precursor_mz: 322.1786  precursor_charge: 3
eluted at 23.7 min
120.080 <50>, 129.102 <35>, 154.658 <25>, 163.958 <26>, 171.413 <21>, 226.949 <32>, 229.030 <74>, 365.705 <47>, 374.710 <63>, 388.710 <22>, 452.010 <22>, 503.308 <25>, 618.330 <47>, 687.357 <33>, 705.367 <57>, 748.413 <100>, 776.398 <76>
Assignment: KRAFDSAVA [near certain, 98%]
PTMs: none
Molecular formula: C42H69N13O13
Calculated monoisotopic mass: 963.5138 Da
Error: +0.2 ppm
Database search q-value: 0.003
Protein match: MICOS complex subunit MIC60 (IMMT, Q16891)
Protein positions: 442-450
Measured neutral mass: 963.514 Da
Residues the ladder does not order: K1-F4, V8-A9
Assigned peaks:
120.080 <50> = imm(F), 129.102 <35> = ?, 154.658 <25> = ?, 163.958 <26> = ?, 171.413 <21> = ?, 226.949 <32> = ?, 229.030 <74> = ?, 365.705 <47> = ?, 374.710 <63> = ?, 388.710 <22> = b7 2+, 452.010 <22> = ?, 503.308 <25> = b4, 618.330 <47> = b5, 687.357 <33> = b6-H2O, 705.367 <57> = b6, 748.413 <100> = a7, 776.398 <76> = b7

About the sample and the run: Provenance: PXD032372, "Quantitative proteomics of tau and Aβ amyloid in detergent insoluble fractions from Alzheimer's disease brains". Sampled organism(s): Homo sapiens. The sample: material: frontal cortex; clinical group: Alzheimer's disease. Protease: Lys-N. Acquisition: HCD on Orbitrap Eclipse.